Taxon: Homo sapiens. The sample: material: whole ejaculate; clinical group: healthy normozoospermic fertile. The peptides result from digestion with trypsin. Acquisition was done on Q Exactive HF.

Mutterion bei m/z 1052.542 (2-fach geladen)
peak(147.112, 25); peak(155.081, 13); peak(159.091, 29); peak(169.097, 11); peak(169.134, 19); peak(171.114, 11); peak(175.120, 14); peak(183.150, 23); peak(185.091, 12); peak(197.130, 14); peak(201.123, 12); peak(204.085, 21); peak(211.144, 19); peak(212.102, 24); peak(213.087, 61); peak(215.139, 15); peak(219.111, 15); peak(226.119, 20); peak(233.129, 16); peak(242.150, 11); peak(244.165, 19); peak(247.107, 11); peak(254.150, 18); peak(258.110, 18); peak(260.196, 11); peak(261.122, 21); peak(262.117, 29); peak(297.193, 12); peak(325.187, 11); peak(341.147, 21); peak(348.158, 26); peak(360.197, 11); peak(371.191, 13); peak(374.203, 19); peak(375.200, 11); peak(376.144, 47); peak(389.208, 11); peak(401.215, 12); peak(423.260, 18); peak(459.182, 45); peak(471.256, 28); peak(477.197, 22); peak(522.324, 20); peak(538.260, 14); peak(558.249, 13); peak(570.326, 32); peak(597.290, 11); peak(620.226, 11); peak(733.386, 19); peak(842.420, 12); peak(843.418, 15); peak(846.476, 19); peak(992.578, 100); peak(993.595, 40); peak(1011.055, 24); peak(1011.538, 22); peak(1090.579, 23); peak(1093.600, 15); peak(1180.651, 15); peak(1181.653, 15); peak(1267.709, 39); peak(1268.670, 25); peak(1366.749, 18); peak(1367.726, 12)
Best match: FNPDYTVSSTPPYLVYLK
Confidence: almost certain, 99%
Alternatives: -
Mods: none | Molecular formula: C101H146N20O29 | Bond coverage: 9 of 17 | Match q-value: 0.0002 | Neutral mass: 2103.069 Da
Identified fragments: y(8) (992.58), y(11) (1267.71), internal PPYLV (570.33), b(2) (262.12), internal PPYL (471.26), y(1) (147.11), internal PDYT (477.20), y(4) (522.32), internal PYL (374.20), internal PPYLVY (733.39), y(3) (423.26), y(12) (1366.75), y(10) 13C (1181.65), y(10) (1180.65), b(5)-NH3 (620.23), y(2) (260.20)